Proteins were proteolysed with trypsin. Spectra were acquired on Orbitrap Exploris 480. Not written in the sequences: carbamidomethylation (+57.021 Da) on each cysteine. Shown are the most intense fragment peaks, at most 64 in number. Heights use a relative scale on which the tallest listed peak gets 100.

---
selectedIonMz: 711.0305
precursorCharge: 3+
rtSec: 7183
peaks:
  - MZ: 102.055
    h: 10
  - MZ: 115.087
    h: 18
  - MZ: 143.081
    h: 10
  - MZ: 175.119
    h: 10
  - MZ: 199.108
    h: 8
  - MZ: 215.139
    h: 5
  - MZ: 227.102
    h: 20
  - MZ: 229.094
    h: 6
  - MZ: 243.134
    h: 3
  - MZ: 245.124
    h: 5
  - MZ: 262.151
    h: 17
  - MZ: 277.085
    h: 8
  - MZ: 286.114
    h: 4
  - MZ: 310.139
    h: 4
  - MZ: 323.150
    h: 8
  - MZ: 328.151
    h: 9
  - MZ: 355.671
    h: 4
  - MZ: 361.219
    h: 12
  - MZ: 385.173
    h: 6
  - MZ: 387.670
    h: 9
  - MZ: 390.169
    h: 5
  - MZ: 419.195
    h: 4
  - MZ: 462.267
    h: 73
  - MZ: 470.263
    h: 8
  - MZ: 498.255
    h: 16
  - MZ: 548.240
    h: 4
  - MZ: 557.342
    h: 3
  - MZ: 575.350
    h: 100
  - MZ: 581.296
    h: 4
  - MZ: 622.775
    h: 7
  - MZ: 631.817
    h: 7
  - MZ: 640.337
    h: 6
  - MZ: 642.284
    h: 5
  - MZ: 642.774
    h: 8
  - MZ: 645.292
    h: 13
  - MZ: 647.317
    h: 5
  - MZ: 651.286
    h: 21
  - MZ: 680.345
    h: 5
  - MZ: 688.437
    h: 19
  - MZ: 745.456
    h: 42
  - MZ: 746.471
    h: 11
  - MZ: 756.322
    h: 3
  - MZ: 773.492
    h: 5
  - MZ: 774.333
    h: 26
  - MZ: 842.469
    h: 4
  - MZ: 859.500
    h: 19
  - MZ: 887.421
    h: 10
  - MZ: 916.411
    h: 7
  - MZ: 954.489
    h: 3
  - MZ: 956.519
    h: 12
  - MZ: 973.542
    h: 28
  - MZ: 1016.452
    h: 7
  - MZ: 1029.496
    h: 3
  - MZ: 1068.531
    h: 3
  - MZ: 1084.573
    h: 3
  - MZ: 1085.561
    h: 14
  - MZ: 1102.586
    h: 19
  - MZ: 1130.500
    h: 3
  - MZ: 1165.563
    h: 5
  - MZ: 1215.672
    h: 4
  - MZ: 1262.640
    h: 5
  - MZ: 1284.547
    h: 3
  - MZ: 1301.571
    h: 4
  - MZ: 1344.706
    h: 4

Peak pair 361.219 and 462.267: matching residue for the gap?
The residue matching the gap of 101.048 is threonine (T), residue mass 101.048.

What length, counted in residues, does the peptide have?
The peptide is 20 residues long.

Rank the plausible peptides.
1) AAPETGIM(ox)ELENNGLITVSR, 99%

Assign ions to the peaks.
575.350 y5, 462.267 y4, 745.456 y7, 973.542 y9, 227.102 internal PE, 1102.586 y10, 688.437 y6, 859.500 y8, 115.087 a2, 262.151 y2, 498.255 internal PETGI, 1085.561 y10-NH3, 645.292 internal PETGIM(ox), 361.219 y3, 956.519 y9-NH3, 143.081 b2, 175.119 y1, 102.055 immonium E, 328.151 internal PET, 199.108 internal PE-CO, 277.085 internal M(ox)E, 916.411 b9, 385.173 internal PETG, 229.094 internal NN, 640.337 b7, 245.124 y2-NH3, 215.139 internal IT, 390.169 internal IM(ox)E, 1215.672 y11, 842.469 y8-NH3, 419.195 internal TGIM(ox), 286.114 internal NNG, 310.139 internal PET-H2O, 1344.706 y12, 1029.496 b10, 1084.573 y10-H2O, 557.342 y5-H2O, 243.134 internal EL

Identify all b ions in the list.
b2, b7, b9 and b10.